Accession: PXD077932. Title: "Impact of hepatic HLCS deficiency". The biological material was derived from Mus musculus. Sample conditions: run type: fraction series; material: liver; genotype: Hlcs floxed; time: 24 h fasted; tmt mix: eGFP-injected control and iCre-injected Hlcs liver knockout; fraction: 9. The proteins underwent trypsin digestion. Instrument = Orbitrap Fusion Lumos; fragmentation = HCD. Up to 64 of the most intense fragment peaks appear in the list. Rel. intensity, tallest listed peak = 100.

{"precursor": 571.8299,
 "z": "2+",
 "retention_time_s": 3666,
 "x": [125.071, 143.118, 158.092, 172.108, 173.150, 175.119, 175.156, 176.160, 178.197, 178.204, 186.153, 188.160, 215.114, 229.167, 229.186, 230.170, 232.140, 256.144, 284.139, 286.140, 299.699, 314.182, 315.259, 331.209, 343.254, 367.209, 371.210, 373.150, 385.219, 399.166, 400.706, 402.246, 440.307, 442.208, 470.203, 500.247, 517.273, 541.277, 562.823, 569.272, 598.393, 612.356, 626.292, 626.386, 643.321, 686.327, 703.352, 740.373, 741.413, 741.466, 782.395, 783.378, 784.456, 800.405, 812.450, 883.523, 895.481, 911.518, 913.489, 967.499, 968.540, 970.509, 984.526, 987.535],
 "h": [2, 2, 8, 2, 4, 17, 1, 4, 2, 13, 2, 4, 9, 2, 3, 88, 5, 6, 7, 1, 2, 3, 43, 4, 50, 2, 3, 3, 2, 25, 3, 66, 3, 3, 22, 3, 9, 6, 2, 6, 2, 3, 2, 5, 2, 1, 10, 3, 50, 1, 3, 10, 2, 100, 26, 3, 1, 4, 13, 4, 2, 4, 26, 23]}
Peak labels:
175.119	y1
232.140	y2
331.209	y3
402.246	y4
517.273	y5
703.352	y6
800.405	y7
400.706	y7++
343.254	b1
440.307	b2
626.386	b3
741.413	b4
812.450	b5
911.518	b6
968.540	b7
158.092	y1-NH3
215.114	y2-NH3
314.182	y3-NH3
385.219	y4-NH3
500.247	y5-NH3
686.327	y6-NH3
782.395	y7-H2O
783.378	y7-NH3
315.259	a1
598.393	a3
784.456	a5
883.523	a6
562.823	prec-H2O++
256.144	internal-PW-CO
284.139	internal-PW
286.140	internal-DAV
373.150	internal-WDA
399.166	internal-PWD
470.203	internal-PWDA
569.272	internal-PWDAV
626.292	internal-PWDAVG
230.170	tag ion
Best candidate: [TMT6plex]-LPWDAVGR [99%]
Molecular formula: C50[13C]4H84N13[15N]O13
Calculated monoisotopic mass: 1141.6447 Da
Mass error: +0.5 ppm
Share of listed intensity explained: 81%
Protein match: Hydroxymethylglutaryl-CoA synthase, mitochondrial (Hmgcs2, P54869)
Location: 119-126
Species: Mus musculus
Measured neutral mass: 1141.645 Da
Residues whose order the peaks leave open: none